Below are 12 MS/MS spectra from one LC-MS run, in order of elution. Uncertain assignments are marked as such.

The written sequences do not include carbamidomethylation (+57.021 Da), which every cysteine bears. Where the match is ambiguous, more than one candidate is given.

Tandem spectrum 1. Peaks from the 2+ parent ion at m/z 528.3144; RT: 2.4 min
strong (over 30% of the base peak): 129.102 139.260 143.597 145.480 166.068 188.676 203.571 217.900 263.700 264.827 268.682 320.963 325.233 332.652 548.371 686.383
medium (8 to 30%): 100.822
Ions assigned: 686.38: y7; 129.10: y1-H2O
Interpretation: KLQPAQTAAK (about even, 60%)

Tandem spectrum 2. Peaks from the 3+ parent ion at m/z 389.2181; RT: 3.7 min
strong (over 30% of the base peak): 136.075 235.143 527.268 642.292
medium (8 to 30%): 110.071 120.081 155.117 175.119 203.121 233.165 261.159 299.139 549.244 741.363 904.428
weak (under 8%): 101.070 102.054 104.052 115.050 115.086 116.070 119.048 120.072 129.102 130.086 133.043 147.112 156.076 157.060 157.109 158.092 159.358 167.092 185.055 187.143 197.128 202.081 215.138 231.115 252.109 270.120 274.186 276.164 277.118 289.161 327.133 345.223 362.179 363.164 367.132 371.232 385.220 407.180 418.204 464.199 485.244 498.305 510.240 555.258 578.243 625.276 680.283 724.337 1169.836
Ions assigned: nothing assigned
Interpretation: no confident match

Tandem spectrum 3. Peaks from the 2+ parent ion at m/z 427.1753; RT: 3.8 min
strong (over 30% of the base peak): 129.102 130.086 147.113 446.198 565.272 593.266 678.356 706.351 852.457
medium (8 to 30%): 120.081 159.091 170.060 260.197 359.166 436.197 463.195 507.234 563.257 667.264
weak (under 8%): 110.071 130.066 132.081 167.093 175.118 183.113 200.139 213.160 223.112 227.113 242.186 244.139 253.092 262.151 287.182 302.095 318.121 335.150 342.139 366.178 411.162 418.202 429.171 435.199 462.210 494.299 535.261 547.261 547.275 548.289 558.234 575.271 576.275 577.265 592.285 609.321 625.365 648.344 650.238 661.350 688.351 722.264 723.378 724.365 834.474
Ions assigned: nothing assigned
Interpretation: no confident match

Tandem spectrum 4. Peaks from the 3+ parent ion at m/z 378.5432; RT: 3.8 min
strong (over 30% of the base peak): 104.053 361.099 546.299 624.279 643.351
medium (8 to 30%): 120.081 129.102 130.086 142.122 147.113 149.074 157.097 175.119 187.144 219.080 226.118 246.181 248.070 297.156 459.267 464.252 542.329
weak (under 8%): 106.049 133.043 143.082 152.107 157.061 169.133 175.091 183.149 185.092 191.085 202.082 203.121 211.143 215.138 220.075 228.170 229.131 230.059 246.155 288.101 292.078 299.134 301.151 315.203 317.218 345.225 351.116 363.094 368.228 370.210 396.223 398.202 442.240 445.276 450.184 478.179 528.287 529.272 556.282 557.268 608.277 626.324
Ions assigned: nothing assigned
Interpretation: unassigned

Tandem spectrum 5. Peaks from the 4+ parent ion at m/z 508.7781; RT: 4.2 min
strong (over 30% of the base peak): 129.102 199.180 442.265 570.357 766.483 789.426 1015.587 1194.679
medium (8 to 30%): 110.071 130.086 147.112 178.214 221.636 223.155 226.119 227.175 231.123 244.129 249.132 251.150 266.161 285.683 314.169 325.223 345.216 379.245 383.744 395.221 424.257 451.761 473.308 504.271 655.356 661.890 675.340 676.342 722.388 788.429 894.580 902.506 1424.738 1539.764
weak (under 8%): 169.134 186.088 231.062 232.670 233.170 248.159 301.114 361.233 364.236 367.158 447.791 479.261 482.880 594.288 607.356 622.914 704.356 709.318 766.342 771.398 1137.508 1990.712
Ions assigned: nothing assigned
Interpretation: no confident match

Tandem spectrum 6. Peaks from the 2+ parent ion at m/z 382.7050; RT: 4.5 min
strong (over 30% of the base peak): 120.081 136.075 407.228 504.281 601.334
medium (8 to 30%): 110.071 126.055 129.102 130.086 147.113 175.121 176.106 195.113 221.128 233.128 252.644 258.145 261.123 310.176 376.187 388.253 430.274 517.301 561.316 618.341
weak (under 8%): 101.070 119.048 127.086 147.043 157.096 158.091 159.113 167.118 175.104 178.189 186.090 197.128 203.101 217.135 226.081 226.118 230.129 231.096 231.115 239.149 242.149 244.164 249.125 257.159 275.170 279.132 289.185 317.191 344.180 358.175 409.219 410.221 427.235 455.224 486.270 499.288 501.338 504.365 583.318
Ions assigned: nothing assigned
Interpretation: none found

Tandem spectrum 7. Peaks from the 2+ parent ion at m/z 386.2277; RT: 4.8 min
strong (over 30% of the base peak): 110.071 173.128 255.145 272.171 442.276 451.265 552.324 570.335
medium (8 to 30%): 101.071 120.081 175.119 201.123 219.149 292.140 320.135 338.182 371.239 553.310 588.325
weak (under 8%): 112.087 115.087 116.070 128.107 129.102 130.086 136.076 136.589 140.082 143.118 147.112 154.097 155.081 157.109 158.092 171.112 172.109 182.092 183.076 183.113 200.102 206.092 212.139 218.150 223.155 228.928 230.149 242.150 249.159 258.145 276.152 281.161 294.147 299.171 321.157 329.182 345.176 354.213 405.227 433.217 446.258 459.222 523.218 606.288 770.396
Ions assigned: nothing assigned
Interpretation: unknown

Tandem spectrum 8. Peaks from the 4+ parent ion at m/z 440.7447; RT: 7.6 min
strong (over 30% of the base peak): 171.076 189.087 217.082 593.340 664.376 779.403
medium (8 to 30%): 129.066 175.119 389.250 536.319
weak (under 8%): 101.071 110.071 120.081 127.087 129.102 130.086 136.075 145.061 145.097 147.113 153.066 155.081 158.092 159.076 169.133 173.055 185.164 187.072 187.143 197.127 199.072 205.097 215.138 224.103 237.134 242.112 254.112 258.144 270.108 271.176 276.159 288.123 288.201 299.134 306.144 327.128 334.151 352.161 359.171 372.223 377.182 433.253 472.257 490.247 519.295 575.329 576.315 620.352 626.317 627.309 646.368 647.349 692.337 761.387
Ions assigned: 129.10: y1-H2O; 110.07: imm. H; 258.14: y2-H2O; 627.31: y5; 185.16: a2; 147.11: y1; 130.09: y1-NH3; 575.33: y10++; 490.25: y4; 276.16: y2
Interpretation: VLDGPEKVPVVHVDEK (more likely than not, 65%)

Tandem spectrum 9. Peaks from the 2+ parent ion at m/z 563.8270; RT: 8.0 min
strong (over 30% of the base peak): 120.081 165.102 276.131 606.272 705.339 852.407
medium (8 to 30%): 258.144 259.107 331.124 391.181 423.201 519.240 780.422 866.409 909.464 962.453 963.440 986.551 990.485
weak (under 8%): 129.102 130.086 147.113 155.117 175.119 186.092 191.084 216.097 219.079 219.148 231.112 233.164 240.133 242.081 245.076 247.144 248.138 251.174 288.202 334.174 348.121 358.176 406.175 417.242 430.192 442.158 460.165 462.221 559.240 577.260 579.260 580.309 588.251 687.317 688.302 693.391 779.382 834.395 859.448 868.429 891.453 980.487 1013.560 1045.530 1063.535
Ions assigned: nothing assigned
Interpretation: no reliable match

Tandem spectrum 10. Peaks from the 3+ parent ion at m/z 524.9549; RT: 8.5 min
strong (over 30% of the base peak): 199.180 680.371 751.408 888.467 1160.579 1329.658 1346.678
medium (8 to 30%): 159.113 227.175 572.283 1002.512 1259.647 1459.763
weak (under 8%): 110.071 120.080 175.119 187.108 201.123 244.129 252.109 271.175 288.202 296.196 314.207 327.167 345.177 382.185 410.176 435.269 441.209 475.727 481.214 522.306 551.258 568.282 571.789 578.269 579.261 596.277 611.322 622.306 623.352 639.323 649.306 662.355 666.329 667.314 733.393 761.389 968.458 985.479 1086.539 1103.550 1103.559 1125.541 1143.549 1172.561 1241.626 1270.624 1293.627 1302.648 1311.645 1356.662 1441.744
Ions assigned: nothing assigned
Interpretation: unassigned

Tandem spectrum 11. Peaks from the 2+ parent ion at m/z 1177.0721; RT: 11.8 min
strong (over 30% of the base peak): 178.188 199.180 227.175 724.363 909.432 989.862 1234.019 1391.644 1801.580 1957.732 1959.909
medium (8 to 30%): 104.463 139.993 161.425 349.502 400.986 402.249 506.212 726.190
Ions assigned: nothing assigned
Interpretation: unknown

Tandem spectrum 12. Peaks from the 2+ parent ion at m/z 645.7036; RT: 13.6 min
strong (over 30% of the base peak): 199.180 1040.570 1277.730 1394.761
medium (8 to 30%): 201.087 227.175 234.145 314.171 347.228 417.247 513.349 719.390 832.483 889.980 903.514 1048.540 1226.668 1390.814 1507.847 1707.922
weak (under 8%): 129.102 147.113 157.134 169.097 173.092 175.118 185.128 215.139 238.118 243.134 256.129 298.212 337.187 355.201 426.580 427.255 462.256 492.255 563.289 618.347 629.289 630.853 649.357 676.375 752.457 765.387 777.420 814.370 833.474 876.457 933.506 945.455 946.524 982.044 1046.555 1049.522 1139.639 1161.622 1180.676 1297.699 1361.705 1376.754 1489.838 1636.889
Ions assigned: nothing assigned
Interpretation: no confident match

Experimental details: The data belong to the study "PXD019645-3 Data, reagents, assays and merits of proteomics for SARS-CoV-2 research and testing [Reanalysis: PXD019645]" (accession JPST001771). The enzyme used for digestion was trypsin. Acquisition instrument: Orbitrap Fusion Lumos.